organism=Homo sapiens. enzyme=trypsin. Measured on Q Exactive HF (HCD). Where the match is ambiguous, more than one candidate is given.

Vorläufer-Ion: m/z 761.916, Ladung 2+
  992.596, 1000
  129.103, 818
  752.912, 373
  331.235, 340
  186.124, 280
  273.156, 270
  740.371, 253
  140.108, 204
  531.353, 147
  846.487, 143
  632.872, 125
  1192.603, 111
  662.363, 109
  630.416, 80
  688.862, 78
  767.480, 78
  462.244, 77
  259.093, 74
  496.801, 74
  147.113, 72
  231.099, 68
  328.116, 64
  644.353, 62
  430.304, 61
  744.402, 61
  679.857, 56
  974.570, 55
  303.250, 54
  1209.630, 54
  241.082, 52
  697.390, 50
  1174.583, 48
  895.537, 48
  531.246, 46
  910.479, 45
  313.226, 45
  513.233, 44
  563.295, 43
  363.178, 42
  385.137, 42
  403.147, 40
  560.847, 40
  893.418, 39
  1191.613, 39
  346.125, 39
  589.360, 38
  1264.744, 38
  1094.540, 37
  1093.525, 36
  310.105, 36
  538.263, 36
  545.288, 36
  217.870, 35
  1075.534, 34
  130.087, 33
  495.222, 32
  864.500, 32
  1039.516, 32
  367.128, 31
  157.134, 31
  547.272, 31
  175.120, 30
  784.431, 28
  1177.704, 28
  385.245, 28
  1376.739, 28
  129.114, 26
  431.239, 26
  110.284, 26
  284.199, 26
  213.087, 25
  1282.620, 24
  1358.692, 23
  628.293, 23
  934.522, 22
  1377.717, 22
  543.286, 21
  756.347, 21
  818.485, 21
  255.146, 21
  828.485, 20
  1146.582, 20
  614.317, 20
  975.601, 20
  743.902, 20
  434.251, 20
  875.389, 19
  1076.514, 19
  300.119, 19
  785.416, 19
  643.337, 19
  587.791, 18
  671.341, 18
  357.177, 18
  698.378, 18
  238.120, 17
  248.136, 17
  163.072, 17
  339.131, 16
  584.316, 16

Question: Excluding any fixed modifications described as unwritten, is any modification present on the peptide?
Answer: Yes. What should be reported: propionylation on K13.

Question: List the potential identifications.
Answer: EESGKPGAHVTVK[Propionyl]K
Confidence in the match: strong

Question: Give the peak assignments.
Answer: y9 = 992.596 | y1-H2O = 129.103 | p-H2O++ = 752.912 | y2 = 331.235 | internal GK = 186.124 | internal SGK = 273.156 | y4 = 531.353 | y12++ = 632.872 | b12 = 1192.603 | y5 = 630.416 | b13++ = 688.862 | y6 = 767.480 | internal PGAHV = 462.244 | b2 = 259.093 | y9++ = 496.801 | y1 = 147.113 | a2 = 231.099 | b3-H2O = 328.116 | y3 = 430.304 | b13-H2O++ = 679.857 | y9-H2O = 974.570 | b2-H2O = 241.082 | y13++ = 697.390 | b12-H2O = 1174.583 | y8 = 895.537 | b5 = 531.246 | y2-H2O = 313.226 | b5-H2O = 513.233 | internal PGAHVT = 563.295 | internal PGAH = 363.178 | b4-H2O = 385.137 | b4 = 403.147 | y10++ = 560.847 | b9 = 893.418 | b3 = 346.125 | y11++ = 589.360 | y12 = 1264.744 | b11 = 1093.525 | b11-H2O++ = 538.263 | b11-H2O = 1075.534 | y1-NH3 = 130.087 | b11++ = 547.272 | y11 = 1177.704 | internal TVK[Propionyl] = 385.245 | b13 = 1376.739 | internal VK[Propionyl] = 284.199 | b13-H2O = 1358.692 | b6 = 628.293 | b8 = 756.347 | internal SGK-H2O = 255.146 | b9-H2O = 875.389 | b11-NH3 = 1076.514 | b12-H2O++ = 587.791

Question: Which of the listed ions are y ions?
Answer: y1, y2, y3, y4, y5, y6, y8, y9, y10, y11, y12 and y13.

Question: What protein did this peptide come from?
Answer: Heterogeneous nuclear ribonucleoproteins A2/B1 (HNRNPA2B1, P22626), residues 100 to 113.